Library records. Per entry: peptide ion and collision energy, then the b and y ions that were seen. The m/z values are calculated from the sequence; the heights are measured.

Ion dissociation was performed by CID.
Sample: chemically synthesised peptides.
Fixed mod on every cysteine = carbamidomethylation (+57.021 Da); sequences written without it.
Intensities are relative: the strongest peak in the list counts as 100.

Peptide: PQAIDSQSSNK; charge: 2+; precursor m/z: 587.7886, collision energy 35
mz=226.119 ab=35 assignment=b2
mz=261.156 ab=3 assignment=y2
mz=282.143 ab=4 assignment=y5++
mz=297.156 ab=31 assignment=b3
mz=325.659 ab=3 assignment=y6++
mz=348.188 ab=1 assignment=y3
mz=383.172 ab=4 assignment=y7++
mz=410.240 ab=16 assignment=b4
mz=435.220 ab=15 assignment=y4
mz=439.714 ab=3 assignment=y8++
mz=475.233 ab=21 assignment=y9++
mz=525.267 ab=43 assignment=b5
mz=539.262 ab=12 assignment=y10++
mz=563.278 ab=15 assignment=y5
mz=612.299 ab=3 assignment=b6
mz=650.310 ab=47 assignment=y6
mz=740.357 ab=7 assignment=b7
mz=765.337 ab=40 assignment=y7
mz=827.389 ab=4 assignment=b8
mz=878.421 ab=26 assignment=y8
mz=949.458 ab=100 assignment=y9
mz=1028.464 ab=6 assignment=b10
mz=1077.517 ab=9 assignment=y10

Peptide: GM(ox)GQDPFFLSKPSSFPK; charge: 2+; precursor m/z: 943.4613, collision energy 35
mz=390.144 ab=2 assignment=b4
mz=391.234 ab=3 assignment=y3
mz=478.266 ab=2 assignment=y4
mz=505.171 ab=20 assignment=b5
mz=565.298 ab=2 assignment=y5
mz=569.319 ab=2 assignment=y10++
mz=662.351 ab=44 assignment=y6
mz=691.379 ab=45 assignment=y12++
mz=749.292 ab=15 assignment=b7
mz=790.446 ab=13 assignment=y7
mz=812.922 ab=4 assignment=y14++
mz=821.882 ab=2 assignment=b15++
mz=841.433 ab=25 assignment=y15++
mz=870.409 ab=2 assignment=b16++
mz=877.478 ab=32 assignment=y8
mz=896.361 ab=13 assignment=b8
mz=914.951 ab=5 assignment=y16++
mz=990.562 ab=26 assignment=y9
mz=1009.445 ab=15 assignment=b9
mz=1096.477 ab=7 assignment=b10
mz=1137.630 ab=16 assignment=y10
mz=1224.572 ab=12 assignment=b11
mz=1284.699 ab=3 assignment=y11
mz=1381.751 ab=100 assignment=y12
mz=1495.689 ab=2 assignment=b14
mz=1496.778 ab=9 assignment=y13
mz=1624.837 ab=2 assignment=y14
mz=1642.757 ab=13 assignment=b15
mz=1681.858 ab=1 assignment=y15

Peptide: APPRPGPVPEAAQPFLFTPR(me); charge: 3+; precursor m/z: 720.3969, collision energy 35
mz=286.187 ab=4 assignment=y2
mz=386.727 ab=2 assignment=b8++
mz=387.235 ab=8 assignment=y3
mz=397.732 ab=2 assignment=y6++
mz=422.251 ab=3 assignment=b4
mz=446.258 ab=30 assignment=y7++
mz=499.775 ab=7 assignment=b10++
mz=510.287 ab=5 assignment=y8++
mz=519.304 ab=1 assignment=b5
mz=534.303 ab=20 assignment=y4
mz=535.293 ab=17 assignment=b11++
mz=545.806 ab=9 assignment=y9++
mz=570.812 ab=25 assignment=b12++
mz=576.325 ab=3 assignment=b6
mz=581.324 ab=4 assignment=y10++
mz=634.841 ab=100 assignment=b13++
mz=645.846 ab=5 assignment=y11++
mz=647.388 ab=18 assignment=y5
mz=673.378 ab=3 assignment=b7
mz=683.367 ab=17 assignment=b14++
mz=694.372 ab=20 assignment=y12++
mz=756.902 ab=8 assignment=b15++
mz=772.446 ab=23 assignment=b8
mz=792.433 ab=3 assignment=y14++
mz=794.456 ab=13 assignment=y6
mz=813.444 ab=22 assignment=b16++
mz=820.943 ab=2 assignment=y15++
mz=869.499 ab=8 assignment=b9
mz=886.978 ab=9 assignment=b17++
mz=891.509 ab=100 assignment=y7
mz=937.502 ab=8 assignment=b18++
mz=986.028 ab=4 assignment=b19++
mz=996.047 ab=16 assignment=y18++
mz=998.542 ab=5 assignment=b10
mz=1019.567 ab=10 assignment=y8
mz=1069.579 ab=5 assignment=b11
mz=1090.604 ab=5 assignment=y9
mz=1140.616 ab=8 assignment=b12
mz=1161.641 ab=2 assignment=y10
mz=1268.675 ab=17 assignment=b13

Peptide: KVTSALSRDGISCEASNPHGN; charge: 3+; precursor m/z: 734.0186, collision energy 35
mz=228.171 ab=2 assignment=b2
mz=244.147 ab=2 assignment=b5++
mz=327.141 ab=4 assignment=y3
mz=329.218 ab=1 assignment=b3
mz=344.205 ab=1 assignment=b7++
mz=416.250 ab=2 assignment=b4
mz=422.256 ab=1 assignment=b8++
mz=424.194 ab=10 assignment=y4
mz=479.769 ab=6 assignment=b9++
mz=487.287 ab=4 assignment=b5
mz=493.193 ab=3 assignment=y9++
mz=508.280 ab=2 assignment=b10++
mz=536.709 ab=2 assignment=y10++
mz=538.237 ab=4 assignment=y5
mz=564.822 ab=12 assignment=b11++
mz=593.251 ab=2 assignment=y11++
mz=600.372 ab=8 assignment=b6
mz=608.338 ab=8 assignment=b12++
mz=621.762 ab=2 assignment=y12++
mz=625.269 ab=9 assignment=y6
mz=679.276 ab=9 assignment=y13++
mz=687.404 ab=7 assignment=b7
mz=688.354 ab=10 assignment=b13++
mz=696.306 ab=21 assignment=y7
mz=752.875 ab=8 assignment=b14++
mz=757.326 ab=6 assignment=y14++
mz=788.393 ab=13 assignment=b15++
mz=800.842 ab=13 assignment=y15++
mz=825.349 ab=9 assignment=y8
mz=831.909 ab=5 assignment=b16++
mz=843.505 ab=3 assignment=b8
mz=857.384 ab=23 assignment=y16++
mz=888.931 ab=47 assignment=b17++
mz=892.903 ab=13 assignment=y17++
mz=936.419 ab=20 assignment=y18++
mz=937.457 ab=11 assignment=b18++
mz=958.532 ab=5 assignment=b9
mz=985.379 ab=5 assignment=y9
mz=986.943 ab=100 assignment=y19++
mz=1005.987 ab=3 assignment=b19++
mz=1015.553 ab=4 assignment=b10
mz=1034.497 ab=16 assignment=b20++
mz=1036.477 ab=59 assignment=y20++
mz=1072.411 ab=7 assignment=y10
mz=1128.637 ab=4 assignment=b11
mz=1215.669 ab=2 assignment=b12
mz=1242.517 ab=5 assignment=y12
mz=1357.544 ab=1 assignment=y13

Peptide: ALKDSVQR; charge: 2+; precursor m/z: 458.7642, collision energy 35
mz=175.119 ab=4 assignment=y1
mz=185.128 ab=7 assignment=b2
mz=258.145 ab=1 assignment=b5++
mz=303.178 ab=3 assignment=y2
mz=313.223 ab=3 assignment=b3
mz=366.704 ab=100 assignment=y6++
mz=402.246 ab=4 assignment=y3
mz=423.246 ab=23 assignment=y7++
mz=428.250 ab=12 assignment=b4
mz=489.278 ab=26 assignment=y4
mz=515.282 ab=1 assignment=b5
mz=604.305 ab=72 assignment=y5
mz=614.351 ab=2 assignment=b6
mz=732.400 ab=28 assignment=y6
mz=742.409 ab=3 assignment=b7

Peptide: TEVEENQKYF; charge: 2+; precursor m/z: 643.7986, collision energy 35
mz=231.098 ab=14 assignment=b2
mz=329.150 ab=18 assignment=y2
mz=330.166 ab=7 assignment=b3
mz=350.177 ab=3 assignment=y5++
mz=457.245 ab=11 assignment=y3
mz=459.209 ab=6 assignment=b4
mz=479.219 ab=13 assignment=y7++
mz=528.753 ab=33 assignment=y8++
mz=561.259 ab=100 assignment=b9++
mz=585.303 ab=5 assignment=y4
mz=588.251 ab=5 assignment=b5
mz=593.275 ab=5 assignment=y9++
mz=699.346 ab=7 assignment=y5
mz=702.294 ab=3 assignment=b6
mz=828.389 ab=8 assignment=y6
mz=830.353 ab=8 assignment=b7
mz=957.431 ab=13 assignment=y7
mz=958.448 ab=29 assignment=b8
mz=1056.500 ab=19 assignment=y8
mz=1121.511 ab=12 assignment=b9

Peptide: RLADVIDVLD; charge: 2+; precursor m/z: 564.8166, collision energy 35
mz=247.129 ab=16 assignment=y2
mz=346.197 ab=5 assignment=y3
mz=392.222 ab=2 assignment=b7++
mz=441.756 ab=63 assignment=b8++
mz=456.257 ab=3 assignment=b4
mz=461.224 ab=5 assignment=y4
mz=498.298 ab=100 assignment=b9++
mz=555.325 ab=11 assignment=b5
mz=574.308 ab=1 assignment=y5
mz=668.409 ab=9 assignment=b6
mz=783.436 ab=8 assignment=b7
mz=788.404 ab=2 assignment=y7
mz=882.504 ab=61 assignment=b8
mz=995.588 ab=1 assignment=b9